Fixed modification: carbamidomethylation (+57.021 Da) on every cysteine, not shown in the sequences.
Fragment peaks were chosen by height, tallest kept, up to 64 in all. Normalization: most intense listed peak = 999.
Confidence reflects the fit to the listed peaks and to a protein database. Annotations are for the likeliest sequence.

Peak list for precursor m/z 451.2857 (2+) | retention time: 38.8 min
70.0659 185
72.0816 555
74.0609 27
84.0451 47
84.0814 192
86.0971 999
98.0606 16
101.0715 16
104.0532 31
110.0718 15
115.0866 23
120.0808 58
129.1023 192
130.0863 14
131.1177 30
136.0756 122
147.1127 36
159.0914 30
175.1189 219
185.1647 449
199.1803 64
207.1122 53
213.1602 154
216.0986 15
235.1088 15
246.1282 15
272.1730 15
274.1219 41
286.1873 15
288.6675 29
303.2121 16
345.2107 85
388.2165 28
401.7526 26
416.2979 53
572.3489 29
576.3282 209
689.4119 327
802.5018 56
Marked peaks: 175.1189 [y1], 303.2121 [y2], 416.2979 [y3], 576.3282 [y4], 288.6675 [y4^2], 689.4119 [y5], 345.2107 [y5^2], 802.5018 [y6], 401.7526 [y6^2], 213.1602 [b2], 286.1873 [y2-NH3], 185.1647 [a2], 246.1282 [int LC-CO], 274.1219 [int LC], 72.0816 [immonium V], 84.0814 [immonium K-NH3], 86.0971 [immonium L/I]
Potential peptides: {"VLLCLKR": "99%"}
Formula: C40H76N12O9S
Calculated mass: 900.5579 Da
Bonds covered: 6 of 6
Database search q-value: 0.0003

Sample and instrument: The sample derives from Arabidopsis thaliana. Conditions of this sample: strain: Col-0; material: roots; treatment: naphthyl acetic acid; dose: 5 µM; time: 3 days after treatment (17 days growth); medium: 0.3x Murashige and Skoog, 1% sucrose, liquid; extract: anti-GFP co-immunoprecipitation of crosslinked microsomes. The digesting enzyme was trypsin. Run on Q Exactive.